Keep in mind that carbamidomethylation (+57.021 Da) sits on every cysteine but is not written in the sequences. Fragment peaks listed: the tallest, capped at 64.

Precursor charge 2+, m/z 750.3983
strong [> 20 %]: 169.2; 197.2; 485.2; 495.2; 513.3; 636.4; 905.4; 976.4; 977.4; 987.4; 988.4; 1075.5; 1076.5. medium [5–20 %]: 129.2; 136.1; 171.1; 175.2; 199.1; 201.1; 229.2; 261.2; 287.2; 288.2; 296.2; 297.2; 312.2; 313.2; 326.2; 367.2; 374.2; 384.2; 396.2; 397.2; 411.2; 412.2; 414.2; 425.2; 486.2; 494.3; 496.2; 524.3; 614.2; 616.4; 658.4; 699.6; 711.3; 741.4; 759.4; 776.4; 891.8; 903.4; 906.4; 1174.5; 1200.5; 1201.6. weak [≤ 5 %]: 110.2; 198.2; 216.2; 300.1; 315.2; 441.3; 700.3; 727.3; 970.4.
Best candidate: TPTGGVPMTGNLLGGK
Match probability: 0.99
Mods: none | Molecular formula: C64H110N18O21S | Share of listed intensity explained: 38% | From protein: CIN85 and CD2AP related, isoform J (cindr, A0A0B4KI34) | Species: Drosophila melanogaster | Precursor neutral mass: 1498.782 Da | Order not shown by the fragments: T1-P2, P7-M8, G10-L12, G14-K16
Assigned peaks: 987.4 (y10) | 988.4 (y10 M+1) | 485.2 (a6) | 513.3 (b6) | 495.2 (b6-H2O) | 199.1 (b2) | 261.2 (y3) | 171.1 (a2) | 414.2 (b5) | 129.2 (y1-H2O) | 494.3 (y10++) | 759.4 (y8) | 1200.5 (y13) | 397.2 (b5-NH3) | 658.4 (y7) | 374.2 (y4) | 396.2 (b5-H2O) | 1201.6 (y13 M+1) | 300.1 (b3)

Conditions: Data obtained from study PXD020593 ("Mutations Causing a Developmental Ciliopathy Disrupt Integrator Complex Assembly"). Species listed for the study: Drosophila melanogaster and Homo sapiens. The sample: strain: S2. Protease for the digest: trypsin. Analysis was carried out on Orbitrap Fusion. Expect fragment mass errors of up to 0.5 m/z.